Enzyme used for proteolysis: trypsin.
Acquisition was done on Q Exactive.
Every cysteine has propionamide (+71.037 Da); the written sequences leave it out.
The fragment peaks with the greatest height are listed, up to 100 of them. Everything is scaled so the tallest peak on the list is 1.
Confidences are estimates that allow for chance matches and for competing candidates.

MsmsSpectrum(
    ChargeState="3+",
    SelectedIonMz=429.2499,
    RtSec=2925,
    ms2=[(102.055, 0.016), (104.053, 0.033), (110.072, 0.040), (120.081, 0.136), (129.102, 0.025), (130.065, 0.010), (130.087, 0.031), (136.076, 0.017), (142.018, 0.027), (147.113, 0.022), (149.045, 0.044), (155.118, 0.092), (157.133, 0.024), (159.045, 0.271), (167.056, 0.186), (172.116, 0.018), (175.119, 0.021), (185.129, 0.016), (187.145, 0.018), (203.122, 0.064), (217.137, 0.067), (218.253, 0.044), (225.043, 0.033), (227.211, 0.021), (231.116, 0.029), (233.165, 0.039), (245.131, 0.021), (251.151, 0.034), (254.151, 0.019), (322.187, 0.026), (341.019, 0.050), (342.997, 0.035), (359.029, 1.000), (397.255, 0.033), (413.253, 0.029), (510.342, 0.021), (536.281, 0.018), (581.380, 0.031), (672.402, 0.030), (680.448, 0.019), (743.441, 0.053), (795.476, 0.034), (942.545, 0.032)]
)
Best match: VMLFDVALHLK (prob. 99%)
Modified residues: none | Calculated monoisotopic mass: 1284.7264 Da | Precursor mass error: +1.1 ppm | Matched intensity: 19% | Bond coverage: 8 of 10 | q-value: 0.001 | Order not fixed by the main ion series: V1-M2, H9-L10
Fragment assignments:
| m/z | ion |
|---|---|
| 120.081 | imm. F |
| 203.122 | a2 |
| 110.072 | imm. H |
| 795.476 | y7 |
| 104.053 | imm. M |
| 397.255 | y3 |
| 942.545 | y8 |
| 581.380 | y5 |
| 130.087 | y1-NH3 |
| 231.116 | b2 |
| 129.102 | y1-H2O |
| 147.113 | y1 |
| 510.342 | y4 |
| 680.448 | y6 |